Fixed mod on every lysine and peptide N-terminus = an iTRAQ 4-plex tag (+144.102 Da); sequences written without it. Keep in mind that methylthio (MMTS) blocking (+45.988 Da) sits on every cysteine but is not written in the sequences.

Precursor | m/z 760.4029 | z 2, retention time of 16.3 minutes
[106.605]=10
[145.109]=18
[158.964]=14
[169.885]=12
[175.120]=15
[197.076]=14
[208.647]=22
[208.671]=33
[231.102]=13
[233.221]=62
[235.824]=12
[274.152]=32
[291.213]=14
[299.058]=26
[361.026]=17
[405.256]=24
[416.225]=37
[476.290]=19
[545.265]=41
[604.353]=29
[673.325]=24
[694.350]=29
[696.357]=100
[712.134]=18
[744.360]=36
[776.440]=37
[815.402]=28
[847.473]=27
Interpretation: EAAEQAATGAANK
Confidence: 0.99
Monoisotopic mass: 1518.7882 Da
Mass error: +2.0 ppm
Residues the ladder does not order: G9-A10
Marked peaks: 145.11 whole tag; 274.15 b1; 291.21 y1; 405.26 y2; 416.23 b3; 476.29 y3; 545.27 b4; 604.35 y5; 673.33 b5; 744.36 b6; 776.44 y7; 815.40 b7; 847.47 y8

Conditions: Organisms in this study: Triticum aestivum and Triticum turgidum subsp. durum. Peptides were generated by digestion with trypsin. Run on Q Exactive HF.